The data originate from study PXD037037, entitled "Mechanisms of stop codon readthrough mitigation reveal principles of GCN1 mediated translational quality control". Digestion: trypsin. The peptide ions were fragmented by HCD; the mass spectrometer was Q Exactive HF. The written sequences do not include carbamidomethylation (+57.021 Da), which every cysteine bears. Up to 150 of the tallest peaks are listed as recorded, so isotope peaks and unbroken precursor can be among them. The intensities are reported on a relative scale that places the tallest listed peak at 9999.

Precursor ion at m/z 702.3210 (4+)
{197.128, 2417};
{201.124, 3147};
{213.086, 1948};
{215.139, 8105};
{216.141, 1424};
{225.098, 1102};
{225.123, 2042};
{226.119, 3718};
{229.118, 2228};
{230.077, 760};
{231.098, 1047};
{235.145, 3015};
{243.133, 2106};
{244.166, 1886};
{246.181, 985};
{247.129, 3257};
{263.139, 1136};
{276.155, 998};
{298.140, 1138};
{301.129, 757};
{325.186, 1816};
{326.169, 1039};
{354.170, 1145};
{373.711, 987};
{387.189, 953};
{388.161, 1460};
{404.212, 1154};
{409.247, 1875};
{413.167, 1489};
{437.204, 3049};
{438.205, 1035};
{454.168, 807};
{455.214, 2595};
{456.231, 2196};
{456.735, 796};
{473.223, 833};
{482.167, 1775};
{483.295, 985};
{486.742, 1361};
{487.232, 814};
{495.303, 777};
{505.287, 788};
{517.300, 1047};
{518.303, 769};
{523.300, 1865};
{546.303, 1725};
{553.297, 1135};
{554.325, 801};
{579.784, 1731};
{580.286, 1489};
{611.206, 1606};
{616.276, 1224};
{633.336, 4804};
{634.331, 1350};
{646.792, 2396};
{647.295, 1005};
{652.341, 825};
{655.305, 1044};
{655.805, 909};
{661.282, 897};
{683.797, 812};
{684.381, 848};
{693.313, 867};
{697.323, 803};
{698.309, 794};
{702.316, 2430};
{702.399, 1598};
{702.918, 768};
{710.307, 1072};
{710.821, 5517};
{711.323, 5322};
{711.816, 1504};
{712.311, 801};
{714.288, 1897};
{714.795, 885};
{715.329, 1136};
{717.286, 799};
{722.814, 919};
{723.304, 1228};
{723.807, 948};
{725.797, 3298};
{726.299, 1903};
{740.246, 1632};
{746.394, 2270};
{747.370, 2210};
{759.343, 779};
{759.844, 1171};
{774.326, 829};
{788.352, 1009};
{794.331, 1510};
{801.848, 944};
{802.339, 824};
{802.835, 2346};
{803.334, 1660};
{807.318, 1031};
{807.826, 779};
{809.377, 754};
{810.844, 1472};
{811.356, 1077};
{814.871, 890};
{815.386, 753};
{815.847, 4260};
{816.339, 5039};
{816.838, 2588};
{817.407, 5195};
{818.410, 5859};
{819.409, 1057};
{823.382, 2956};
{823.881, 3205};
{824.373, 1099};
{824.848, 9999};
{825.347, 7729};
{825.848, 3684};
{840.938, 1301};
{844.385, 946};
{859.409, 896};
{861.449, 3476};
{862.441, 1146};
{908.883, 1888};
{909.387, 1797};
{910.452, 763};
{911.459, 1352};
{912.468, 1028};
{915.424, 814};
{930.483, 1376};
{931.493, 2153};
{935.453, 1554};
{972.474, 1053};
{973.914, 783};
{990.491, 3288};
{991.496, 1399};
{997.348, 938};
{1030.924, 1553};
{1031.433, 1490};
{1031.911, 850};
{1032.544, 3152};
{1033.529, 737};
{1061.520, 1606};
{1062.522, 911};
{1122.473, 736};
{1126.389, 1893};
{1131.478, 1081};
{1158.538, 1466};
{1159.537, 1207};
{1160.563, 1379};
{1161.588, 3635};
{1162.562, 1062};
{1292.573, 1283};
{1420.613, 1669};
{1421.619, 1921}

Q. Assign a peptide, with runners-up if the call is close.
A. NDDHEEQEEPRAPTPAEDLSHYVK
Confidence: 99%

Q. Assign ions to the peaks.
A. 246.181 -> y2, 409.247 -> y3, 546.303 -> y4, 633.336 -> y5, 373.711 -> y6^2, 861.449 -> y7, 990.491 -> y8, 1061.520 -> y9, 579.784 -> y10^2, 840.938 -> y15^2, 230.077 -> b2, 482.167 -> b4, 611.206 -> b5, 740.246 -> b6, 997.348 -> b8, 1126.389 -> b9, 725.797 -> b12^2, 774.326 -> b13^2, 824.848 -> b14^2, 908.883 -> b16^2, 1030.924 -> b18^2, 972.474 -> y8-H2O, 486.742 -> y8-H2O^2, 487.232 -> y8-NH3^2, 717.286 -> b12-NH3^2, 815.847 -> b14-H2O^2, 816.339 -> b14-NH3^2, 454.168 -> a4, 702.316 -> precursor^4, 298.140 -> internal PAE, 388.161 -> internal SHY, 413.167 -> internal PAED, 523.300 -> internal PRAPT, 580.286 -> y10^2 M+1, 726.299 -> b12^2 M+1, 816.838 -> b14-NH3^2 M+1, 825.347 -> b14^2 M+1, 825.848 -> b14^2 M+2, 909.387 -> b16^2 M+1, 991.496 -> y8 M+1, 1031.433 -> b18^2 M+1, 1062.522 -> y9 M+1

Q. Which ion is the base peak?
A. m/z 824.848 is b14^2: the first 14 residues (NDDHEEQEEPRAPT), charge 2+.

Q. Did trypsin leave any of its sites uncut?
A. 1 missed, following R11.

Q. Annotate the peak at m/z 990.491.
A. The peak at m/z 990.491 belongs to y8, i.e. the last 8 residues (EDLSHYVK), charge 1+.